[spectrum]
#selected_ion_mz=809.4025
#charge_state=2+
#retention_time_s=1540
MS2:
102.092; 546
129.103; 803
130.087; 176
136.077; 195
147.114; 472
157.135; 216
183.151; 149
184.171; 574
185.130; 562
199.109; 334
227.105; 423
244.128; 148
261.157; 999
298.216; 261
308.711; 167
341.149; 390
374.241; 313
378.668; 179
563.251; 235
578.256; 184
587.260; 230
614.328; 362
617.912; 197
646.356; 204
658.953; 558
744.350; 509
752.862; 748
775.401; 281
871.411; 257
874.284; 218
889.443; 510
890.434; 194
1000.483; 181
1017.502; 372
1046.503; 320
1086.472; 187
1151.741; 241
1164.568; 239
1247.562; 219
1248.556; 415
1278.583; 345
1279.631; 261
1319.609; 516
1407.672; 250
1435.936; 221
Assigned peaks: 147.114 y1 | 261.157 y2 | 374.241 y3 | 646.356 y6 | 775.401 y7 | 889.443 y8 | 1017.502 y9 | 1164.568 y10 | 1407.672 y12 | 752.862 y13^2 | 129.103 y1-18 | 130.087 y1-17 | 244.128 y2-17 | 1000.483 y9-17 | 744.350 y13-17^2 | 183.151 a2 | 157.135 int. AI-28 | 185.130 int. AI | 199.109 int. PE-28 | 227.105 int. PE | 341.149 int. PEN
Match: IPENFQNENSAINK
Probability: 0.99
Also possible: none close
Monoisotopic mass: 1616.7794 Da | Intensity explained: 54% | Backbone bonds with an ion: 10 of 13 | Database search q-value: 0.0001 | Source protein: 3-oxoacyl-[acyl-carrier-protein] synthase homolog (CEM1, P39525) | Species: Saccharomyces cerevisiae | Neutral mass: 1616.790 Da | Order taken from the database: E3-N4, N9-A11

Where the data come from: The specimen is from Saccharomyces cerevisiae. The sample: material: mitochondria; genotype: fmp40 deletion; method: Orbitrap Exploris 480, DDA positive mode. The protease used was trypsin. Acquired with HCD fragmentation.